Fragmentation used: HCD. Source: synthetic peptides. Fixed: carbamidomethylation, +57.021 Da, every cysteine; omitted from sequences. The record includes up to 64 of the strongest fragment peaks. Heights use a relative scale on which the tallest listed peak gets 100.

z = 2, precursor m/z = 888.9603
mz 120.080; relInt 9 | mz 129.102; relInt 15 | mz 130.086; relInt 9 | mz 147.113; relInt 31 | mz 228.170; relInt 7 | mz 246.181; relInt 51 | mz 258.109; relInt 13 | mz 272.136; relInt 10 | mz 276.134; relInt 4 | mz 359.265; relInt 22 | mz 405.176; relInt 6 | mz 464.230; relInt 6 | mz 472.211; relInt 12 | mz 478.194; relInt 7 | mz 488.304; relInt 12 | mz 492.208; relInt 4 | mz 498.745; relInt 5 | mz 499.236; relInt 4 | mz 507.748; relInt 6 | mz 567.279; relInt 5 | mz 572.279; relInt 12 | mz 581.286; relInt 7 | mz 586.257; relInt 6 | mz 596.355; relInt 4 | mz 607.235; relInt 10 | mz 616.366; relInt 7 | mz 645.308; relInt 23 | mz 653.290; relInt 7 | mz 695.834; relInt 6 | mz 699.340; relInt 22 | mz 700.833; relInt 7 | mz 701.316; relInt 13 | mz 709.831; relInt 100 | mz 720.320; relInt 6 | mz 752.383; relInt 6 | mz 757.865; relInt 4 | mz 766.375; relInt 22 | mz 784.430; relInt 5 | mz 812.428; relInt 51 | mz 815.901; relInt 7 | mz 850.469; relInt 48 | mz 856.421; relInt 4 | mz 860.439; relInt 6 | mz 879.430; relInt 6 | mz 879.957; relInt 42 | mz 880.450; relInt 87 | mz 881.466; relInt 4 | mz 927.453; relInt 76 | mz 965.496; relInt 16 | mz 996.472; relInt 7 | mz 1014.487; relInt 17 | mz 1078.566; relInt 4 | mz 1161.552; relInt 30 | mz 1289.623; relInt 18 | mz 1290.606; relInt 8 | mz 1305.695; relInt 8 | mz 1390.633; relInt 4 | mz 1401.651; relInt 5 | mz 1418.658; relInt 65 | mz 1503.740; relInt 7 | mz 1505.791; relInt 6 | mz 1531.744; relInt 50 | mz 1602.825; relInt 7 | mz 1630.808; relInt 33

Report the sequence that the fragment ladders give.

The precursor m/z of 888.9603 at charge 2+ translates to a neutral mass of 1775.906 Da.

Start at 19.018 (water plus a proton) and follow the y series from the C-terminus:
y1 147.113: +128.095 = K
y2 246.181: +99.068 = V
y3 359.265: +113.084 = L/I
y4 488.304: +129.039 = E
y5 616.366: +128.062 = Q
y7 850.469: +234.103 = a gap that may be A + Y, or F + S, or H + P (this step gives no order)
y8 965.496: +115.027 = D
y9 1078.566: +113.070 = L/I
y11 1305.695: +227.129 = a gap that may be A + R, or L/I + N, or Q + V (this step gives no order)
y13 1505.791: +200.096 = a gap that may be A + E (this step gives no order)
Step from the last y ion to MH+: 271.12 = a gap that may be D + R (this step gives no order)

b fragments, read from the N-terminus, starting with one proton (1.007):
b2 272.136: +271.129 = a gap that may be D + R (this step gives no order)
b4 472.211: +200.075 = a gap that may be A + E (this step gives no order)
b5 586.257: +114.046 = N
b6 699.340: +113.083 = L/I
b7 812.428: +113.088 = L/I
b8 927.453: +115.025 = D
b9 1014.487: +87.034 = S
b10 1161.552: +147.065 = F
b11 1289.623: +128.071 = Q
b12 1418.658: +129.035 = E
b13 1531.744: +113.086 = L/I
b14 1630.808: +99.064 = V
Between the last b ion and the whole peptide (MH+ - H2O): 128.09 = K

Partial sequence: [271.129 Da][200.075 Da]NLLDSFQELVK. Any L could be I.

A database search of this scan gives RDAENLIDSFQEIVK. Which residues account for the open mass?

The gap of 271.129 is RD, calculated 271.128.
The gap of 200.075 is AE, calculated 200.080.
Whole peptide: calculated 1775.905 Da, measured 1775.906.

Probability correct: 99%
Marked peaks:
imm(F) 120.080
y1-H2O 129.102
y1-NH3 130.086
y1 147.113
y2-H2O 228.170
y2 246.181
int(QE) 258.109
b2 272.136
int(FQ) 276.134
y3 359.265
int(FQE) 405.176
b8++ 464.230
b4 472.211
int(DSFQ) 478.194
y4 488.304
int(SFQE) 492.208
b9-H2O++ 498.745
b9-NH3++ 499.236
b9++ 507.748
b10-H2O++ 572.279
b10++ 581.286
b5 586.257
y5 616.366
b11++ 645.308
b6 699.340
b12-H2O++ 700.833
b12-NH3++ 701.316
b12++ 709.831
b13-NH3++ 757.865
b13++ 766.375
a7 784.430
b7 812.428
b14++ 815.901
y7 850.469
parent-H2O++ 879.957
parent-NH3++ 880.450
b8 927.453
y8 965.496
b9-H2O 996.472
b9 1014.487
y9 1078.566
b10 1161.552
b11 1289.623
y11 1305.695
b12 1418.658
a13 1503.740
y13 1505.791
b13 1531.744
b14 1630.808